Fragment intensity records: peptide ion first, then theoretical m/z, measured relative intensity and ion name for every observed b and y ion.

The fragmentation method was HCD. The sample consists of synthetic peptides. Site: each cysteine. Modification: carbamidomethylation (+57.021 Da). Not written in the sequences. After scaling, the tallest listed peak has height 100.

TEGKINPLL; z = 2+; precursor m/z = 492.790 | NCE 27
(132.102, 11) = y1
(231.098, 38) = b2
(245.186, 4) = y2
(288.119, 1) = b3
(322.174, 3) = b6++
(342.239, 10) = y3
(370.701, 100) = b7++
(416.214, 1) = b4
(427.243, 14) = b8++
(442.266, 1) = y8++
(456.282, 3) = y4
(529.298, 2) = b5
(569.366, 1) = y5
(643.341, 41) = b6
(697.461, 1) = y6
(740.394, 7) = b7
(754.482, 55) = y7
(853.478, 14) = b8
(883.525, 6) = y8

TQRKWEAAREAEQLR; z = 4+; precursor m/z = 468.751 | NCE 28
(175.119, 15) = y1
(193.611, 1) = b3++
(208.634, 1) = y3++
(230.114, 7) = b2
(257.658, 9) = b4++
(288.203, 6) = y2
(348.525, 1) = y9+++
(350.698, 38) = b5++
(376.540, 4) = b9+++
(386.215, 8) = b3
(415.219, 23) = b6++
(416.262, 13) = y3
(419.555, 3) = b10+++
(443.234, 3) = b11+++
(450.738, 10) = b7++
(451.246, 12) = y7++
(453.565, 14) = y11+++
(486.248, 9) = b12+++
(486.257, 9) = b8++
(486.765, 24) = y8++
(496.264, 3) = y12+++
(514.310, 26) = b4
(522.283, 100) = y9++
(528.934, 9) = b13+++
(545.304, 5) = y4
(548.297, 40) = y13+++
(564.307, 1) = b9++
(566.629, 1) = b14+++
(586.805, 81) = y10++
(590.983, 40) = y14+++
(616.341, 3) = y5
(679.844, 23) = y11++
(700.389, 1) = b5
(728.868, 3) = b12++
(743.892, 1) = y12++
(745.384, 1) = y6
(792.898, 4) = b13++

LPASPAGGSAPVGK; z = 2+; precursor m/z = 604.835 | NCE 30
(147.113, 12) = y1
(204.134, 25) = y2
(211.144, 33) = b2
(282.181, 23) = b3
(369.213, 52) = b4
(400.255, 33) = y4
(420.732, 37) = y10++
(464.248, 30) = y11++
(471.293, 5) = y5
(537.303, 3) = b6
(548.293, 95) = y13++
(615.346, 6) = y7
(672.367, 21) = y8
(738.378, 5) = b9
(743.405, 12) = y9
(809.415, 11) = b10
(840.457, 100) = y10
(927.489, 32) = y11
(998.527, 36) = y12
(1005.536, 5) = b12
(1095.579, 5) = y13

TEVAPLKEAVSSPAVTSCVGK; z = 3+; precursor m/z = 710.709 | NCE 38
(147.113, 6) = y1
(204.134, 19) = y2
(231.098, 100) = b2
(303.203, 13) = y3
(330.166, 32) = b3
(370.221, 1) = b7++
(401.203, 9) = b4
(434.742, 1) = b8++
(459.739, 16) = y9++
(463.233, 13) = y4
(470.261, 4) = b9++
(498.256, 3) = b5
(503.255, 1) = y10++
(519.795, 1) = b10++
(550.265, 21) = y5
(563.311, 1) = b11++
(611.340, 3) = b6
(651.313, 36) = y6
(739.435, 1) = b7
(750.381, 22) = y7
(760.393, 2) = y15++
(821.419, 18) = y8
(865.461, 1) = y17++
(868.477, 5) = b8
(918.471, 26) = y9
(939.515, 10) = b9
(1005.503, 5) = y10
(1038.583, 3) = b10
(1092.535, 7) = y11
(1125.615, 1) = b11
(1191.604, 2) = y12
(1212.647, 1) = b12
(1262.641, 2) = y13
(1391.683, 2) = y14
(1519.778, 1) = y15

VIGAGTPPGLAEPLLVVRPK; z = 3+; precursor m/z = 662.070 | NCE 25
(147.113, 2) = y1
(213.160, 23) = b2
(244.166, 1) = y2
(270.181, 9) = b3
(341.218, 5) = b4
(398.240, 2) = b5
(400.267, 1) = y3
(461.316, 7) = y8++
(598.404, 3) = y5
(694.935, 4) = y13++
(711.488, 2) = y6
(743.461, 100) = y14++
(793.985, 8) = y15++
(822.496, 21) = y16++
(858.014, 7) = y17++
(886.525, 89) = y18++
(921.624, 6) = y8
(943.067, 2) = y19++
(1063.578, 2) = b12
(1121.704, 1) = y10
(1388.862, 2) = y13
(1485.915, 1) = y14